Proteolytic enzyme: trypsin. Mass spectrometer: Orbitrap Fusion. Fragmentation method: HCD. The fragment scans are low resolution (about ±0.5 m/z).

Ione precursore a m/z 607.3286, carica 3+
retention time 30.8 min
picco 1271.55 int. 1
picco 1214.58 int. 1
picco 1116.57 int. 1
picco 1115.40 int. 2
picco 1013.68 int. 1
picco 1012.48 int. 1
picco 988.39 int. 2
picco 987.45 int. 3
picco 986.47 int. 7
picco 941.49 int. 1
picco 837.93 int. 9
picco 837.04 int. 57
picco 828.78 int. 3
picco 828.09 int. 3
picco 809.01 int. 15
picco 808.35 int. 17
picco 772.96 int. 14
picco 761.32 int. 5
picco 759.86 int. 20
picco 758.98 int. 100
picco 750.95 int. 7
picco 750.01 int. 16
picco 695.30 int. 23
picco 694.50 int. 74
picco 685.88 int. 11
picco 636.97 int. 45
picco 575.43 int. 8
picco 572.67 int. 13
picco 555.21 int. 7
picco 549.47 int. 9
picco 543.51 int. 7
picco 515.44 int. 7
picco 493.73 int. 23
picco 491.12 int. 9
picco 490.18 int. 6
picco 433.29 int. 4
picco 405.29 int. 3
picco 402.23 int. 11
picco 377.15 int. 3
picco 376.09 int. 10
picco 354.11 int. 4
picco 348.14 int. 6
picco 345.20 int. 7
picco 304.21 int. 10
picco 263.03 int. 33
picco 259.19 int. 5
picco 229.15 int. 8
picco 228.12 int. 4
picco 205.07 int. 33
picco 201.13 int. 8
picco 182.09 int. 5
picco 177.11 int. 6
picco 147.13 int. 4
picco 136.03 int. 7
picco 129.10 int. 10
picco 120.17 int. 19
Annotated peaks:
* 147.13 = y1
* 402.23 = y3
* 515.44 = y9^2
* 636.97 = y12^2
* 694.50 = y13^2
* 758.98 = y14^2
* 808.35 = y15^2
* 837.04 = y16^2
* 205.07 = b2
* 304.21 = b3
* 433.29 = b4
* 129.10 = y1-H2O
* 750.01 = y14-H2O^2
* 828.09 = y16-H2O^2
* 177.11 = a2
* 405.29 = a4
* 685.88 = y13-NH3^2 or y13-H2O^2
* 120.17 = immonium F
Ranked matches:
1) FGVEDGSVAGLRTEVRK, firm, 99%
Formula: C78H130N24O26
Calculated monoisotopic mass: 1818.9588 Da
Error: +2.8 ppm
Cleavages seen: 8 of 16
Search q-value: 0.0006
Order taken from the database: G6-V8, A9-E14, V15-R16